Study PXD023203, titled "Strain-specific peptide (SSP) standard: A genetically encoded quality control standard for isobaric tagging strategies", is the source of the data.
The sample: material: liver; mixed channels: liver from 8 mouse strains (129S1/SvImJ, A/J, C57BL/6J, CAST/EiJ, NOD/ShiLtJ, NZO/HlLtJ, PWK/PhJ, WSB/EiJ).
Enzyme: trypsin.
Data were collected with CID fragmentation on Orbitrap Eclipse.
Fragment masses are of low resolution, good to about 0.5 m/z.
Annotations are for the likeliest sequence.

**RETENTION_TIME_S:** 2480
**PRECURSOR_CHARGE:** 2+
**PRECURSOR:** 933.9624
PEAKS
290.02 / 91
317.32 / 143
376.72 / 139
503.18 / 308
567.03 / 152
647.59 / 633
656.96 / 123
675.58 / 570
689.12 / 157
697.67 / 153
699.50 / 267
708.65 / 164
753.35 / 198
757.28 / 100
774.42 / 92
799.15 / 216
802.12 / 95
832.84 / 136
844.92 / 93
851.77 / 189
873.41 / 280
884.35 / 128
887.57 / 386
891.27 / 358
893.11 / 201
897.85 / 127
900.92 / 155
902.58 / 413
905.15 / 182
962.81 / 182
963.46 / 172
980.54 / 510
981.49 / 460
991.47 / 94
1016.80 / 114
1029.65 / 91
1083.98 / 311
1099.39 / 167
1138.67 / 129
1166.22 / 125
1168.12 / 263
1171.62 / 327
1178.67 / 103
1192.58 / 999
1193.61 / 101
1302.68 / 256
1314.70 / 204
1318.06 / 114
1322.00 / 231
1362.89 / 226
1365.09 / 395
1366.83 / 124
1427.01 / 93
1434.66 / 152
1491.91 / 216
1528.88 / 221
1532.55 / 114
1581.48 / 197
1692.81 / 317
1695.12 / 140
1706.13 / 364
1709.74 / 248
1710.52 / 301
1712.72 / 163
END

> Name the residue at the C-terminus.
Arginine, symbol R.

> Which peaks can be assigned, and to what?
y3 +AAR = 317.32; y5 +GE = 503.18; y9 = 980.54; y11 +PD = 1192.58; y13 +GL = 1362.89; y14 +E = 1491.91; b4 = 675.58; b6 +PD = 887.57; b8 +QY = 1178.67; b14 = 1692.81; y9-NH3 = 963.46; a4 = 647.59; y11 M+1 = 1193.61

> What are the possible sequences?
* [+304.2071]-AEGLPDQYADGEAAR (99%)

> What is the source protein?
Glycine N-methyltransferase (Gnmt, Q9QXF8), residues 15 to 29; the same sequence is also encoded elsewhere (other genes: 1).

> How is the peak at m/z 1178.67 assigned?
The ion at m/z 1178.67 is b8, corresponding to the first 8 residues (AEGLPDQY), charge 1+.